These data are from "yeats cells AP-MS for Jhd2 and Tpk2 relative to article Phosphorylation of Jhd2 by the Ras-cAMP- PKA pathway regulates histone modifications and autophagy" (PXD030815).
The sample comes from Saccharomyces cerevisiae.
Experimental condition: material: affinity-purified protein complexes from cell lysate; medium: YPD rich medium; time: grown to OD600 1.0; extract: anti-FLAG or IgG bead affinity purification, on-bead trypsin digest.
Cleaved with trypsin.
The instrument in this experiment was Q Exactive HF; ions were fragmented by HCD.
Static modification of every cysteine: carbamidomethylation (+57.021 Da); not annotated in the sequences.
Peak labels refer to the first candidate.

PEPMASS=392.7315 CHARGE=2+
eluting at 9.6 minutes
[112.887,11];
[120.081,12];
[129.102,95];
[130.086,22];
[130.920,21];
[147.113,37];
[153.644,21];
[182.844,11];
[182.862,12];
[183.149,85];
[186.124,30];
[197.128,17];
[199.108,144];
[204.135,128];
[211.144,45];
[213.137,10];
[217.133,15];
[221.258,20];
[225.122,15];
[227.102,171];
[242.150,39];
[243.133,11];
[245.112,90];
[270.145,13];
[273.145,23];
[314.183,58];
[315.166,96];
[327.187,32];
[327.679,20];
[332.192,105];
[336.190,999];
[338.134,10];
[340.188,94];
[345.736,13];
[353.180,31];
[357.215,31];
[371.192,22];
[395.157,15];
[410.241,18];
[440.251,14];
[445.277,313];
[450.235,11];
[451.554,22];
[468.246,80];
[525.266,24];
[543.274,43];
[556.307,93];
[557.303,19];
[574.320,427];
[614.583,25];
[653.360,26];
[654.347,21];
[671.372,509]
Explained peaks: y1 +K at 147.113, y2 +G at 204.135, y3 +Q at 332.192, y4 +L at 445.277, y5 +E at 574.320, y6 +P at 671.372, y6^2 at 336.190, b2 +LP at 211.144, b3 +E at 340.188, y1-H2O at 129.102, y1-NH3 at 130.086, y2-H2O at 186.124, y3-H2O at 314.183, y3-NH3 at 315.166, y5-H2O at 556.307, y6-H2O at 653.360, y6-NH3 at 654.347, y6-H2O^2 at 327.187, y6-NH3^2 at 327.679, a2 at 183.149, internal-PE-CO at 199.108, internal-EL-H2O at 225.122, internal-PE at 227.102, internal-LQ at 242.150, internal-EL at 243.133, internal-ELQ-H2O at 353.180, internal-ELQ at 371.192, internal-PELQ at 468.246, internal-PELQG at 525.266
Candidate: LPELQGK (confidence 0.99)
Modified residues: none; Calculated monoisotopic mass: 783.4491 Da; Error: -0.8 ppm; Bonds covered: 6 of 6; Termini: one end was not made by the enzyme